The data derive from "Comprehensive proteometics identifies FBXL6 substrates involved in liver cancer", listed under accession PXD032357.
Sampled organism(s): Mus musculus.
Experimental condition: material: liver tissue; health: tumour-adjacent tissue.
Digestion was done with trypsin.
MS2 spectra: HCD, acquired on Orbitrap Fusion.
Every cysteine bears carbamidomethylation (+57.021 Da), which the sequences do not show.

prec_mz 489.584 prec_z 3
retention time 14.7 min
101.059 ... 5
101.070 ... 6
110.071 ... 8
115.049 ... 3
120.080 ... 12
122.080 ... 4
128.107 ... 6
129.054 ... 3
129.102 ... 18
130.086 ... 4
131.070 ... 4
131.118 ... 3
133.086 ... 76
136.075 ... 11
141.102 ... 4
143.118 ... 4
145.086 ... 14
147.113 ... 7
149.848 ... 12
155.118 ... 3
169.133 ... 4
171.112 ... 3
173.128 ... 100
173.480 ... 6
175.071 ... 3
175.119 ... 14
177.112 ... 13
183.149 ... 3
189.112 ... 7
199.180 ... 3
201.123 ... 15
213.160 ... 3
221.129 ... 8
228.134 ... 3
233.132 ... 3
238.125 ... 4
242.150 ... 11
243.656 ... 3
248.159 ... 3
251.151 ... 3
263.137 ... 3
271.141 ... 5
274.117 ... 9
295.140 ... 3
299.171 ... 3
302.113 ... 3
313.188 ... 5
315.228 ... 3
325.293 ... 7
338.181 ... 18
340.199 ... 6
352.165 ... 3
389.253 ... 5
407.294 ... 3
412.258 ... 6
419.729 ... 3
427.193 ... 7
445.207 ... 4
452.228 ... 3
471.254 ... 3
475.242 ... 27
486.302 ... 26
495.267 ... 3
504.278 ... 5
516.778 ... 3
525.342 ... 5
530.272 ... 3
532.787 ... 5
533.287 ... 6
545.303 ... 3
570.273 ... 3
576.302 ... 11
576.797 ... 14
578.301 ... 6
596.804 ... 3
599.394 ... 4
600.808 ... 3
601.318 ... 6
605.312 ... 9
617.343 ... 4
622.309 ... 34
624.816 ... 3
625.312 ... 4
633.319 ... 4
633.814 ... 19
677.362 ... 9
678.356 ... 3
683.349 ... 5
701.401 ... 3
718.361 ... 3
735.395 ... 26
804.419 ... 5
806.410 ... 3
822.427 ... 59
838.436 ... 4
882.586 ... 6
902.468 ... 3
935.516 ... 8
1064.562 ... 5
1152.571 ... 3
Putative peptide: TVDSK[GG]SLFHYR
How sure: very strong
Modified residues: a diglycine remnant of ubiquitin on K5; Formula: C65H99N19O20; Calculated mass: 1465.7314 Da; Matched intensity: 46%; Bond coverage: 10 of 10; Protein: Carbamoyl-phosphate synthase [ammonia], mitochondrial (Cps1, Q8C196); Location: 1482-1492; Species: Mus musculus; Neutral mass: 1465.730 Da; Stretches of unproven order: none
Assigned peaks: 110.071 (immonium H), 120.080 (immonium F), 136.075 (immonium Y), 173.128 (a2), 175.119 (y1), 201.123 (b2), 238.125 (y3++), 338.181 (y2), 427.193 (DSK[GG]-H2O internal), 445.207 (DSK[GG] internal), 475.242 (y3), 532.787 (y7++), 533.287 (y7++ M+1), 576.302 (y8++), 622.309 (y4), 624.816 (y9-H2O++), 625.312 (y9-H2O++ M+1), 633.814 (y9++), 683.349 (y10++), 718.361 (y5-NH3), 735.395 (y5), 804.419 (y6-H2O), 822.427 (y6), 1064.562 (y7)